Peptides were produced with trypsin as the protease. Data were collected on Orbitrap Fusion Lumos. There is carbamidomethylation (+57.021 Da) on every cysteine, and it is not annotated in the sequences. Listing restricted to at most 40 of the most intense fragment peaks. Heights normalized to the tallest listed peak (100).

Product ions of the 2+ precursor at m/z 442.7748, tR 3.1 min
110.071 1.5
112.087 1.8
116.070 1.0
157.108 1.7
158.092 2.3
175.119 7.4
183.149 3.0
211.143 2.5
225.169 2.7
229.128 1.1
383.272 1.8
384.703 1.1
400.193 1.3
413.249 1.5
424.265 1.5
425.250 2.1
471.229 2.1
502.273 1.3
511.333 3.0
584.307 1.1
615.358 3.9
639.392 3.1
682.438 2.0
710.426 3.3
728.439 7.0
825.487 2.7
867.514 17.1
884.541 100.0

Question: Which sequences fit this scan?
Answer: RILQQAR
Certainty: confident, 99%

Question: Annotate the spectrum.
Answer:
112.087	immonium R-17
157.108	y1-18
158.092	y1-17
175.119	y1
229.128	y2-17
383.272	b3
502.273	y4
511.333	b4
615.358	y5
639.392	b5
682.438	a6
710.426	b6
728.439	y6
884.541	precursor

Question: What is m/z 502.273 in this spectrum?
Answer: m/z 502.273 is y4: the last 4 residues (QQAR), charge 1+.